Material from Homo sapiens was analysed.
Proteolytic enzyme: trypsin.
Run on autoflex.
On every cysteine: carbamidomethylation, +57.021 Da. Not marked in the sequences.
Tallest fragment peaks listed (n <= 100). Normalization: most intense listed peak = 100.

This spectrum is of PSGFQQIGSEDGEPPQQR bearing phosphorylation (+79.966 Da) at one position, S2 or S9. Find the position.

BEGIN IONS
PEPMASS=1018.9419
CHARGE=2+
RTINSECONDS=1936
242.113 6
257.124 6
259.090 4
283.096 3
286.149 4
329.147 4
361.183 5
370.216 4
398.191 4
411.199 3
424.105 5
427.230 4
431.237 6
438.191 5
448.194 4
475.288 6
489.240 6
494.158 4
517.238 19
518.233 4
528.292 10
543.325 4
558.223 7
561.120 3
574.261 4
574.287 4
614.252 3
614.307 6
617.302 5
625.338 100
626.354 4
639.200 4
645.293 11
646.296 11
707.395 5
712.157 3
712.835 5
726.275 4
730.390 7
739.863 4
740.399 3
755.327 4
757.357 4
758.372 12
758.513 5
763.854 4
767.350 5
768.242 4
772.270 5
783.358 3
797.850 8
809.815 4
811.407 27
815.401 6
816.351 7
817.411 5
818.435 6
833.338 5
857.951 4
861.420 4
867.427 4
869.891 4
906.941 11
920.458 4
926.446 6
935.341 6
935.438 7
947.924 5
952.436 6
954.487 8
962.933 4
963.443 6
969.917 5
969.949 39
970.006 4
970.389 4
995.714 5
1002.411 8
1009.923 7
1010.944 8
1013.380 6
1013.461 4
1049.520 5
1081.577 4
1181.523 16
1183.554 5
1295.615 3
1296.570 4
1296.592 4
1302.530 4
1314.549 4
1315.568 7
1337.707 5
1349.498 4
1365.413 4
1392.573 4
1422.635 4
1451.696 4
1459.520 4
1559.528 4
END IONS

There is a fit between b5 at 517.238, b6 at 645.293 and b7 at 758.372 and S9, and none between b5 at 517.238, b6 at 645.293 and b7 at 758.372 and S2. S9 is the modified position, so the peptide reads PSGFQQIGS[+79.9663]EDGEPPQQR.

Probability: 99%
What each peak is:
- b3, 242.113
- int QQ, 257.124
- y2-17, 286.149
- int QQIG, 427.230
- y3, 431.237
- a5, 489.240
- b5, 517.238
- y4, 528.292
- a6, 617.302
- y5, 625.338
- b6, 645.293
- a7, 730.390
- b7, 758.372
- y7, 811.407
- b8, 815.401
- y14-17^2+, 816.351
- y8, 926.446
- precursor-98^2+, 969.949
- precursor-18^2+, 1009.923
- b10-98, 1013.461
- y11-98, 1181.523
- b13-98, 1314.549
- y12, 1392.573
- y13-98, 1422.635